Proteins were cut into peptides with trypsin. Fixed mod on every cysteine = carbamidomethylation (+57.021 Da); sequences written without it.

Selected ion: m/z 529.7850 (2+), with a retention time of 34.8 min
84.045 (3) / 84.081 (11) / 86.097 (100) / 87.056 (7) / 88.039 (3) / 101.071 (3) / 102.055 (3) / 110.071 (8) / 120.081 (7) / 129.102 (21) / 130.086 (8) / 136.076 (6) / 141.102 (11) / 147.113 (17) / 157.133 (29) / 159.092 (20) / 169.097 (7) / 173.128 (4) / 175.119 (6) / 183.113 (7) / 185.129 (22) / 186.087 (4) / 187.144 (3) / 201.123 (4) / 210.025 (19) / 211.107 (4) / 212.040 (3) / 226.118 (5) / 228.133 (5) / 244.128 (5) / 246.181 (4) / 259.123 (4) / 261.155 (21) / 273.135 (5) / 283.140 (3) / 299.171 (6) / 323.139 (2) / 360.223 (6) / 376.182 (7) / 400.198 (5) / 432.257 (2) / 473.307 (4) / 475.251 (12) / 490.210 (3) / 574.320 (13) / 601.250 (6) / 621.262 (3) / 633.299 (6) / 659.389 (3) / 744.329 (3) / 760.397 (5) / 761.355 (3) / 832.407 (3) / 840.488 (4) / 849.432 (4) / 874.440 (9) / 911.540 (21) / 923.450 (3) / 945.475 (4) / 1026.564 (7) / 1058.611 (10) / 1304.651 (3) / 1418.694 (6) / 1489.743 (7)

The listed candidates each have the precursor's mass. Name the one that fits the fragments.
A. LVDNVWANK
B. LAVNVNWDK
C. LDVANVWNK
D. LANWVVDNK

The answer is LANWVVDNK, option D.

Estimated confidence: 99%
Fragment matches:
- Imm-K-NH3, 84.08
- Imm-L/I, 86.10
- Imm-N, 87.06
- Imm-D, 88.04
- y1-H2O, 129.10
- y1-NH3, 130.09
- y1, 147.11
- a2, 157.13
- Imm-W, 159.09
- b2, 185.13
- internal AN, 186.09
- y2-NH3, 244.13
- y2, 261.16
- b3, 299.17
- y3, 376.18
- internal NWV, 400.20
- y4, 475.25
- y5, 574.32
- y6, 760.40
- y7, 874.44
- y8, 945.48